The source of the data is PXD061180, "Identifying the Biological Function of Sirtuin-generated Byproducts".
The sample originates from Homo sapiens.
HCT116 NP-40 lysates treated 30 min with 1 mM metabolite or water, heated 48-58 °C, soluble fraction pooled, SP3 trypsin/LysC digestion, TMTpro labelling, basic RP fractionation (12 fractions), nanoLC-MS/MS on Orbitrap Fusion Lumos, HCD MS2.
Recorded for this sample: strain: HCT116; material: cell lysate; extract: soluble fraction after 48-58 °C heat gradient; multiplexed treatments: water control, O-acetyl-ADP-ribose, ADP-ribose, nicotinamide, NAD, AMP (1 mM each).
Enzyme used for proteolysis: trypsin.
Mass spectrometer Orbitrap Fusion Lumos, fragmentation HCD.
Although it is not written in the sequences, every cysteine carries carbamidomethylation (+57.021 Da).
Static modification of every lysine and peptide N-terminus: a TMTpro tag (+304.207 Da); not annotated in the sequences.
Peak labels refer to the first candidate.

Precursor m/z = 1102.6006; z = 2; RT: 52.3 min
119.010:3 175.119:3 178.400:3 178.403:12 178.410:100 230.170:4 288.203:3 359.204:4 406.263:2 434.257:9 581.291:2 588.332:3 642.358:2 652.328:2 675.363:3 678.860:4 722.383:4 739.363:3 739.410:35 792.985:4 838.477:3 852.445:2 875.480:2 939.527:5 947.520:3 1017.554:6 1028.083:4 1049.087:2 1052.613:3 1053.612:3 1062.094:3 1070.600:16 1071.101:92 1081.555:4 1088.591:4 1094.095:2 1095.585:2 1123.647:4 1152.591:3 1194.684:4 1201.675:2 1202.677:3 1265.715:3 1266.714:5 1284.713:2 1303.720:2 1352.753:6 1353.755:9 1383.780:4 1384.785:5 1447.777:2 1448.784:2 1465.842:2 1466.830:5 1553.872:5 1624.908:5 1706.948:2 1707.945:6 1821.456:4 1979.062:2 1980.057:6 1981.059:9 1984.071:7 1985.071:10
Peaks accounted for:
- 175.12: y(1)
- 359.20: y(3)
- 642.36: y(6)
- 739.41: y(7)
- 838.48: y(8)
- 939.53: y(9)
- 1052.61: y(10)
- 1123.65: y(11)
- 1194.68: y(12)
- 1265.72: y(13)
- 1352.75: y(14)
- 1465.84: y(15)
- 434.26: b(1)
- 581.29: b(2)
- 652.33: b(3)
- 739.36: b(4)
- 852.45: b(5)
- 1081.56: b(8)
- 1152.59: b(9)
- 722.38: y(7)-17
- 1706.95: y(18)-64
- 588.33: b(3)-64
- 675.36: b(4)-64
- 875.48: b(6)-64
- 1017.55: b(8)-64
- 1088.59: b(9)-64
- 1201.68: b(10)-64
- 1447.78: b(12)-18
- 406.26: a(1)
- 1070.60: precursor-64^2
- 1094.10: precursor-17^2
- 1053.61: y(10) 13C
- 1202.68: b(10)-64 13C
- 1353.76: y(14) 13C
- 1448.78: b(12)-18 13C
Shortlist:
- EM[Oxidation]ASLSAAAITVPPSVPSR, 0.99
PTMs: oxidation on M2; Calculated mass: 2203.1843 Da; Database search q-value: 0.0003; Observed mass: 2203.187 Da; Order not shown by the fragments: P14-V16, P17-S18